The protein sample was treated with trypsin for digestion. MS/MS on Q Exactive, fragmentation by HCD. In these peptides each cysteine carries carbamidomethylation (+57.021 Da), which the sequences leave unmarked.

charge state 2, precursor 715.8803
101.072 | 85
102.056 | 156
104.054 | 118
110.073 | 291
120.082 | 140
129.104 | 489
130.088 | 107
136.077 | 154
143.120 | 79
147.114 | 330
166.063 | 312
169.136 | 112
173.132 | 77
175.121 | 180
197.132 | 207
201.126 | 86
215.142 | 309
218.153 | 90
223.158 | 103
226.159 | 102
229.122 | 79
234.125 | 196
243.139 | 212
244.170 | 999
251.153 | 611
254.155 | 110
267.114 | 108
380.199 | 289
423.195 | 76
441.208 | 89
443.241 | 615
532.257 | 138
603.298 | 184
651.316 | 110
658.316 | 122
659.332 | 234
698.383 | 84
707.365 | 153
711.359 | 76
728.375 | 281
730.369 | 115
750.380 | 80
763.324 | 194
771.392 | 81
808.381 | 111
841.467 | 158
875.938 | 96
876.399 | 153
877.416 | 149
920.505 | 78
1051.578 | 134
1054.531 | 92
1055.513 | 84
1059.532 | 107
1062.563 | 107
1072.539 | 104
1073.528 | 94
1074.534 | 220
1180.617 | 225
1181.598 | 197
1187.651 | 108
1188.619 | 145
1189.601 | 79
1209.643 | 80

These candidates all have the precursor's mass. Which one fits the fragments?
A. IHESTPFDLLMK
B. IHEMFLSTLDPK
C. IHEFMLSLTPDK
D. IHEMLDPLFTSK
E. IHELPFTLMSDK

Answer: B (IHEMFLSTLDPK). Matched b and y ions per candidate: 4 for A, 8 for B, 6 for C, 5 for D and 4 for E.

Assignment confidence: almost certain
Marked peaks: 147.114 is y1 +K, 244.170 is y2 +P, 920.505 is y8, 1051.578 is y9 +M, 1180.617 is y10 +E, 659.332 is y11 2+ +H, 251.153 is b2 +IH, 380.199 is b3 +E, 658.316 is b5 +MF, 771.392 is b6 +L, 1072.539 is b9 +STL, 129.104 is y1-H2O, 130.088 is y1-NH3, 226.159 is y2-H2O, 1054.531 is b9-H2O, 223.158 is a2, 707.365 is p-NH3 2+, 102.056 is imm. E, 104.054 is imm. M, 110.073 is imm. H, 120.082 is imm. F